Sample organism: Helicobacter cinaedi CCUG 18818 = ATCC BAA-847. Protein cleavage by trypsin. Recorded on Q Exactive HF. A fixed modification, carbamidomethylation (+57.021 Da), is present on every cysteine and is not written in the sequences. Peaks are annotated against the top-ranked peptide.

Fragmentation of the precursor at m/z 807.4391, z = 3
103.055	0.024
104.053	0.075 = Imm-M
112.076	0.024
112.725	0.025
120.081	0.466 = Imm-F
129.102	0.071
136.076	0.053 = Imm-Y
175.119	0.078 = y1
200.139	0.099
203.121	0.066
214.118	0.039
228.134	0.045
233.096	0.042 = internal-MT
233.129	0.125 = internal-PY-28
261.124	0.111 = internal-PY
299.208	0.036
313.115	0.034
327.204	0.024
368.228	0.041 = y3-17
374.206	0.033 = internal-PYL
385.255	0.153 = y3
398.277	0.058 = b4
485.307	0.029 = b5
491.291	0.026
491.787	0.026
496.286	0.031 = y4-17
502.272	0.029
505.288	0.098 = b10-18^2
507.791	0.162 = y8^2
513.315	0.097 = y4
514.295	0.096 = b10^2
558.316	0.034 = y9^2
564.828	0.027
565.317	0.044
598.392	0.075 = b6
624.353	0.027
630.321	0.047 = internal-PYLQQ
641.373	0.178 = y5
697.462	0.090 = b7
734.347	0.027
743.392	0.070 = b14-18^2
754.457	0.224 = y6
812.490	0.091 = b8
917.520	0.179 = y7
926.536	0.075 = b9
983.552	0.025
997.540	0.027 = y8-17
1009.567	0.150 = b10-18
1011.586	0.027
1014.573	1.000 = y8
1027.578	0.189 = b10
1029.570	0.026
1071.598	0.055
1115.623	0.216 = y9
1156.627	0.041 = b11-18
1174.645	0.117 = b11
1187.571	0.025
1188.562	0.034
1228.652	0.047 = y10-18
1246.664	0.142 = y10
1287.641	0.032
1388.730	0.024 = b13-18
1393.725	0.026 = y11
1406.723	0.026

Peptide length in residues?
21 residues in total.

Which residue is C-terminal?
Arginine [R].

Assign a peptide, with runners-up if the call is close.
KGVLSIVDNTFMTPYLQQPLR - firm

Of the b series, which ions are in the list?
b4, b5, b6, b7, b8, b9, b10 and b11.

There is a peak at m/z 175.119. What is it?
The peak at m/z 175.119 belongs to y1, i.e. the last residue (R), charge 1+.